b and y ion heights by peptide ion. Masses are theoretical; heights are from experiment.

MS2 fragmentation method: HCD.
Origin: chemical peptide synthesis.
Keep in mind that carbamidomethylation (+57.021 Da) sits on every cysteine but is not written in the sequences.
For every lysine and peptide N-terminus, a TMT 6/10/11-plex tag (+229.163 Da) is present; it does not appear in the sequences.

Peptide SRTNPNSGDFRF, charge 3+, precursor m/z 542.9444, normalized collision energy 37
166.086 : 5 <y1>
237.155 : 2 <b2²⁺>
317.202 : 2 <b1>
321.156 : 1 <y5²⁺>
322.187 : 39 <y2>
344.701 : 5 <b4²⁺>
393.227 : 2 <b5²⁺>
450.248 : 5 <b6²⁺>
469.256 : 54 <y3>
493.764 : 2 <b7²⁺>
522.275 : 6 <b8²⁺>
574.351 : 3 <b3>
579.789 : 100 <b9²⁺>
584.283 : 2 <y4>
641.304 : 4 <y5>
653.323 : 6 <b10²⁺>
688.394 : 3 <b4>
728.336 : 9 <y6>
842.379 : 5 <y7>
939.432 : 7 <y8>
1053.475 : 1 <y9>
1154.522 : 1 <y10>

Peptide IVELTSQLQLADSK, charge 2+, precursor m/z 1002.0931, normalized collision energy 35
343.254 : 64 <b1>
376.276 : 73 <y1>
442.323 : 29 <b2>
463.308 : 100 <y2>
571.365 : 57 <b3>
578.335 : 24 <y3>
649.372 : 33 <y4>
684.449 : 42 <b4>
762.456 : 20 <y5>
785.497 : 23 <b5>
872.529 : 21 <b6>
890.514 : 20 <y6>
1000.588 : 24 <b7>
1003.599 : 19 <y7>
1113.672 : 20 <b8>
1131.657 : 12 <y8>
1218.689 : 20 <y9>
1241.730 : 20 <b9>
1319.737 : 29 <y10>
1354.814 : 9 <b10>
1432.821 : 12 <y11>
1540.878 : 14 <b12>
1561.864 : 9 <y12>
1660.932 : 12 <y13>

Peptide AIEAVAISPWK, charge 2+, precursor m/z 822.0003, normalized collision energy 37
301.207 : 74 <b1>
376.276 : 65 <y1>
414.291 : 41 <b2>
543.334 : 73 <b3>
562.355 : 13 <y2>
614.371 : 81 <b4>
659.408 : 100 <y3>
713.440 : 65 <b5>
746.440 : 70 <y4>
784.477 : 74 <b6>
859.524 : 17 <y5>
897.561 : 26 <b7>
930.561 : 25 <y6>
984.593 : 17 <b8>
1029.629 : 8 <y7>
1100.667 : 8 <y8>
1229.709 : 7 <y9>
1342.793 : 4 <y10>

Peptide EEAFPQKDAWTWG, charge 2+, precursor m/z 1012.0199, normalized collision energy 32
262.119 : 4 <y2>
359.213 : 20 <b1>
363.166 : 3 <y3>
488.255 : 26 <b2>
559.292 : 37 <b3>
644.869 : 13 <b7²⁺>
659.343 : 2 <y9²⁺>
702.382 : 100 <b8²⁺>
706.361 : 48 <b4>
737.901 : 43 <b9²⁺>
803.414 : 2 <b5>
830.940 : 56 <b10²⁺>
881.464 : 52 <b11²⁺>
931.472 : 4 <b6>
974.504 : 13 <b12²⁺>
1092.568 : 3 <y7>
1220.626 : 1 <y8>
1317.679 : 19 <y9>
1403.757 : 2 <b8>
1464.747 : 3 <y10>
1474.794 : 1 <b9>
1535.784 : 2 <y11>

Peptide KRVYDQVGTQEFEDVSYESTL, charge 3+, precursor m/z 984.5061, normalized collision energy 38
132.102 : 11 <y1>
233.150 : 29 <y2>
294.218 : 2 <b1²⁺>
320.182 : 4 <y3>
372.268 : 4 <b2²⁺>
421.802 : 2 <b3²⁺>
503.334 : 4 <b4²⁺>
560.848 : 100 <b5²⁺>
587.428 : 19 <b1>
624.877 : 29 <b6²⁺>
674.411 : 26 <b7²⁺>
702.922 : 21 <b8²⁺>
743.529 : 4 <b2>
753.446 : 24 <b9²⁺>
817.475 : 45 <b10²⁺>
842.598 : 3 <b3>
881.996 : 85 <b11²⁺>
955.530 : 20 <b12²⁺>
1020.052 : 20 <b13²⁺>
1077.565 : 92 <b14²⁺>
1120.688 : 30 <b5>
1127.099 : 8 <b15²⁺>
1170.615 : 5 <b16²⁺>
1248.746 : 3 <b6>

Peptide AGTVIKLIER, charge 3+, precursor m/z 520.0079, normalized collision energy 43
175.119 : 100 <y1>
301.207 : 10 <b1>
304.162 : 6 <y2>
358.229 : 5 <b2>
417.246 : 5 <y3>
444.297 : 2 <y5²⁺>
459.276 : 16 <b3>
500.839 : 10 <y6²⁺>
514.847 : 53 <b6²⁺>
530.330 : 9 <y4>
550.374 : 3 <y7²⁺>
558.345 : 20 <b4>
571.389 : 23 <b7²⁺>
600.898 : 2 <y8²⁺>
627.931 : 8 <b8²⁺>
629.408 : 8 <y9²⁺>
671.429 : 8 <b5>
692.452 : 13 <b9²⁺>
887.588 : 2 <y5>
1000.672 : 2 <y6>